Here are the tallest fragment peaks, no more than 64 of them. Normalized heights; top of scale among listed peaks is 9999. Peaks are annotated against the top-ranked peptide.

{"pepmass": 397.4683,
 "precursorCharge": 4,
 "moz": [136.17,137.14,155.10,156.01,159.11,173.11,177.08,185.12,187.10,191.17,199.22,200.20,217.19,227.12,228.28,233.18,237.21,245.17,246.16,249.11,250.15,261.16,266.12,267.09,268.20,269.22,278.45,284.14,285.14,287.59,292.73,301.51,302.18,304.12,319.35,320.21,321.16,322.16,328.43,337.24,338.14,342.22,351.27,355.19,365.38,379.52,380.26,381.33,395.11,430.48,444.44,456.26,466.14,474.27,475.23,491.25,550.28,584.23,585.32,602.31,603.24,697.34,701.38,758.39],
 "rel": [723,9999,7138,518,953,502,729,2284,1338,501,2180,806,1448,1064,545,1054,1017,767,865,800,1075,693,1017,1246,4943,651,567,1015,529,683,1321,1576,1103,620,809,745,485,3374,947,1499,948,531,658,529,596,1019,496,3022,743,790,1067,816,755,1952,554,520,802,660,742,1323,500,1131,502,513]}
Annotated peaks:
y1 155.10
y2 268.20
y3 381.33
b3 337.24
b4 474.27
b5 602.31
b6 701.38
b7 758.39
b8²⁺ 444.44
y1-H2O 137.14
b4-H2O 456.26
b4 isotope 475.23
b5 isotope 603.24
Best hit: K[+8.0142]AEHQVGEDGFLLK[+8.0142] - confident, 99%
Theoretical neutral mass: 1585.8435 Da | Precursor mass error: +0.4 ppm | Intensity explained: 42% | Cleavages seen: 9 of 13 | Precursor neutral mass: 1585.844 Da

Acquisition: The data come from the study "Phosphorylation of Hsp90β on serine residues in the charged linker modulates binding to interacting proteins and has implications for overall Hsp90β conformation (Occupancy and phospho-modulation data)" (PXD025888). Organism: Homo sapiens. The instrument in this experiment was Orbitrap Fusion. Fragment m/z values are accurate only to about 0.5.